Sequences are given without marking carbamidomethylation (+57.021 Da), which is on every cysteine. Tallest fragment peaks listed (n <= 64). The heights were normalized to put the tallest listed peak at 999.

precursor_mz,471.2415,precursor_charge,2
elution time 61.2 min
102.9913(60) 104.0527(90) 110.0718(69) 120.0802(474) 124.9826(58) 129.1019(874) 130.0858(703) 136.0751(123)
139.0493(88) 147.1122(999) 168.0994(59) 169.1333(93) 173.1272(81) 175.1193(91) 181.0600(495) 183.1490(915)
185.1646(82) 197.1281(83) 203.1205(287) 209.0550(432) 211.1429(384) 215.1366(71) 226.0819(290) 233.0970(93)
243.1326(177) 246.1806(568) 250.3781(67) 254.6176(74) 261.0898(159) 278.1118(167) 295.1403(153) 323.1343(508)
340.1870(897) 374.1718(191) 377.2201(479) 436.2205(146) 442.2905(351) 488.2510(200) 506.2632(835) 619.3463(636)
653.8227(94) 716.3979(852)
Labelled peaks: 147.11 [y1 +K], 246.18 [y2 +V], 377.22 [y3 +M], 506.26 [y4 +E], 619.35 [y5 +L], 716.40 [y6 +P], 226.08 [b2 +[-17.0265]-QN], 323.13 [b3 +P], 436.22 [b4 +L], 129.10 [y1-H2O], 130.09 [y1-NH3], 488.25 [y4-H2O], 209.06 [b2-NH3], 295.14 [a3], 183.15 [int. PL-CO], 211.14 [int. PL], 215.14 [int. LE-CO], 233.10 [int. EM-CO], 243.13 [int. LE], 261.09 [int. EM], 340.19 [int. PLE], 374.17 [int. LEM], 104.05 [immonium M]
Ranking:
- [-17.0265]-QNPLEMVK, 0.99
Elemental formula: C41H68N10O13S; Calculated mass: 940.4688 Da; Precursor error: -0.4 ppm; Cleavages seen: 6 of 7; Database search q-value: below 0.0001; Source protein: Methyl-accepting chemotaxis protein (HMPREF9195_00325, A0AA87NN47); Position in protein: 253-260; Measured neutral mass: 940.468 Da

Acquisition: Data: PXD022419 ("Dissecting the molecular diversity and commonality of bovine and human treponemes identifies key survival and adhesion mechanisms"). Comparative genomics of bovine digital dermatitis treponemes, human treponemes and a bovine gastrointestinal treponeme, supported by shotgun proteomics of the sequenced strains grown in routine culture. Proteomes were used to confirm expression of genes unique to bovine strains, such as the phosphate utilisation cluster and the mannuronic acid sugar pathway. Recorded for this sample: material: cell pellet. Protease: trypsin. Tandem mass spectra were obtained on Q Exactive.